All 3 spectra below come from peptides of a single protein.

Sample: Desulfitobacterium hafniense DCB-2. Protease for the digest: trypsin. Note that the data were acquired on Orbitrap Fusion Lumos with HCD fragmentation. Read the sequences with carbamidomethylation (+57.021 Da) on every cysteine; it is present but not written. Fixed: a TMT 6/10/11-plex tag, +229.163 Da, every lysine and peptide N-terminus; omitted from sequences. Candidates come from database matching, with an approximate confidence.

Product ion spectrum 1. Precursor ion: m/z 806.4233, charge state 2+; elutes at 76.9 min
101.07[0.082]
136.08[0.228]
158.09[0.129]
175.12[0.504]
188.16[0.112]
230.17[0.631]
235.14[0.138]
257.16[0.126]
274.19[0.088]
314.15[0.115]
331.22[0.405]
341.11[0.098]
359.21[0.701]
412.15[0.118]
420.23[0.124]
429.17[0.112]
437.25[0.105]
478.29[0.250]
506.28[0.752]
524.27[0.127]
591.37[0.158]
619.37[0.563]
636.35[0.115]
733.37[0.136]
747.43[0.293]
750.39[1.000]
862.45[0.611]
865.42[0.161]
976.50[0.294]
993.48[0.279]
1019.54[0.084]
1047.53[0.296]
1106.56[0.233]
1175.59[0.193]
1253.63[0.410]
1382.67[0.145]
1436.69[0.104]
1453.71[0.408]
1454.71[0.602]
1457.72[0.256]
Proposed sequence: EFIQDNAQYVR
Estimated confidence: very strong, 99%
Peak assignments:
- 175.12: y1
- 274.19: y2
- 437.25: y3
- 636.35: y5
- 750.39: y6
- 865.42: y7
- 993.48: y8
- 1106.56: y9
- 1253.63: y10
- 359.21: b1
- 506.28: b2
- 619.37: b3
- 747.43: b4
- 862.45: b5
- 976.50: b6
- 1047.53: b7
- 1175.59: b8
- 158.09: y1-NH3
- 257.16: y2-NH3
- 420.23: y3-NH3
- 733.37: y6-NH3
- 331.22: a1
- 478.29: a2
- 591.37: a3
- 1019.54: a7
- 314.15: NAQ internal
- 429.17: QDNA internal
- 101.07: Imm-Q
- 136.08: Imm-Y
- 230.17: intact tag

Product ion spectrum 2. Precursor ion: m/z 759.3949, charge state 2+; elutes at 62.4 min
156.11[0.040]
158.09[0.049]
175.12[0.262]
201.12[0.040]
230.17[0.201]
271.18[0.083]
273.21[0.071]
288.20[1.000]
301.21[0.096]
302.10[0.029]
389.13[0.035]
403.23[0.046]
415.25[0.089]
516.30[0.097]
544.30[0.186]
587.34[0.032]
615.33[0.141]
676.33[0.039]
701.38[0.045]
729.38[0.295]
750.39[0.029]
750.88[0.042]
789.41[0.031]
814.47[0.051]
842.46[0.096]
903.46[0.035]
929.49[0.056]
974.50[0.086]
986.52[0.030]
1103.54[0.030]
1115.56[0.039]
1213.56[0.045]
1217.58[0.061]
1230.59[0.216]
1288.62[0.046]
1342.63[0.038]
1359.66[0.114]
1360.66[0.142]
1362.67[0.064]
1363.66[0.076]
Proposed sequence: ANEANLSGEDIR
Estimated confidence: very strong, 99%
Peak assignments:
- 175.12: y1
- 288.20: y2
- 403.23: y3
- 676.33: y6
- 789.41: y7
- 903.46: y8
- 974.50: y9
- 1103.54: y10
- 1217.58: y11
- 301.21: b1
- 415.25: b2
- 544.30: b3
- 615.33: b4
- 729.38: b5
- 842.46: b6
- 929.49: b7
- 986.52: b8
- 1115.56: b9
- 1230.59: b10
- 158.09: y1-NH3
- 271.18: y2-NH3
- 1213.56: b10-NH3
- 273.21: a1
- 516.30: a3
- 587.34: a4
- 701.38: a5
- 814.47: a6
- 750.39: prec-H2O²⁺
- 750.88: prec-NH3²⁺
- 201.12: LS internal
- 302.10: GED internal
- 389.13: SGED internal
- 230.17: intact tag

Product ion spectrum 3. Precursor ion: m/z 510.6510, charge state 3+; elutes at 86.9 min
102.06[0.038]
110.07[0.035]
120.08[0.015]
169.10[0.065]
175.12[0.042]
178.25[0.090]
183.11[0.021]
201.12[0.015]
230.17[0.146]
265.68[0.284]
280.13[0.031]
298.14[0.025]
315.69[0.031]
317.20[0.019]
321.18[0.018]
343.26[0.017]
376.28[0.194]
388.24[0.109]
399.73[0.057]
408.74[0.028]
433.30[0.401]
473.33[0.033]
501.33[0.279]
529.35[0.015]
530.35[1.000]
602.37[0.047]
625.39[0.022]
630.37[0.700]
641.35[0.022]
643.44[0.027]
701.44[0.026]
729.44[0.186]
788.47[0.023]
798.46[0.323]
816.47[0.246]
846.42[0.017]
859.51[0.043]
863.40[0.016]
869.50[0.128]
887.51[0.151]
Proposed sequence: SALEVSALPGK
Estimated confidence: very strong, 99%
Peak assignments:
- 376.28: y1
- 433.30: y2
- 530.35: y3
- 265.68: y3²⁺
- 643.44: y4
- 317.20: b1
- 388.24: b2
- 501.33: b3
- 630.37: b4
- 729.44: b5
- 816.47: b6
- 887.51: b7
- 798.46: b6-H2O
- 869.50: b7-H2O
- 473.33: a3
- 602.37: a4
- 701.44: a5
- 788.47: a6
- 859.51: a7
- 102.06: Imm-E
- 230.17: intact tag

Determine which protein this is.
DNA gyrase subunit B (gyrB, B8FXX0).

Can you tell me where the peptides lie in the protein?
ANEANLSGEDIR (316-327), SALEVSALPGK (407-417), EFIQDNAQYVR (630-640).

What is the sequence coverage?
The peptides cover 34 of the 644 residues, i.e. 5%.